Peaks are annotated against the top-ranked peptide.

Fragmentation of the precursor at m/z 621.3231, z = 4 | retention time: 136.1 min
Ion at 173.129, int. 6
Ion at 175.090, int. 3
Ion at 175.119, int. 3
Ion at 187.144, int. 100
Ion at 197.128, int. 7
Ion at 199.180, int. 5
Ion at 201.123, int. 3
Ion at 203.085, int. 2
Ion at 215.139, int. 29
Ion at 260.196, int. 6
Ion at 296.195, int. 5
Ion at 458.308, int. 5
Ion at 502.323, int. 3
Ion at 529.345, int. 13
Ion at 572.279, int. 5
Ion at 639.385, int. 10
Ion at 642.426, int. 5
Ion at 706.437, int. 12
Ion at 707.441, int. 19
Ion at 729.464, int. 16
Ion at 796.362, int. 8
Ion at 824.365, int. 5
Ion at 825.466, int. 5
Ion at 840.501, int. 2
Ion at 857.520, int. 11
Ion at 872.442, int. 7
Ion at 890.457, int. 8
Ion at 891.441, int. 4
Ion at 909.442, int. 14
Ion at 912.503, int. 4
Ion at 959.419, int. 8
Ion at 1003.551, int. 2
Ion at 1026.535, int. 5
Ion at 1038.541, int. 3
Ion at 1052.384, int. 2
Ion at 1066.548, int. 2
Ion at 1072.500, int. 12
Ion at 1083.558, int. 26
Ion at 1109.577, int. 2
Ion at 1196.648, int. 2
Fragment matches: 260.196 [y2 +LK]; 187.144 [y3++ +I]; 502.323 [y4 +E]; 639.385 [y5 +H]; 825.466 [y6 +W]; 912.503 [y7 +S]; 1026.535 [y8 +N]; 1083.558 [y9 +G]; 1196.648 [y10 +L]; 215.139 [b2 +TL]; 197.128 [b2-H2O]; 173.129 [int TV-CO]; 201.123 [int TV]
Candidate peptides:
- TLITVAHTDGNYLGNSWHEILK	fairly high, 90%
Mods: none
Elemental formula: C112H172N30O34
Precursor mass error: -0.8 ppm
Explained intensity: 53%
Backbone bonds with an ion: 10 of 21
Measured neutral mass: 2481.263 Da

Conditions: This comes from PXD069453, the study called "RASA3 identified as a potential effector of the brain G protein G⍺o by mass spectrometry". Species: Mus musculus. Sample conditions: material: whole brain lysate immunoprecipitate; treatment: anti-Gαo IP, GTPγS; dose: 100 µM nucleotide; extract: gel plug in-gel tryptic digest. The enzyme used for digestion was trypsin. Instrument for these spectra: Q Exactive Plus.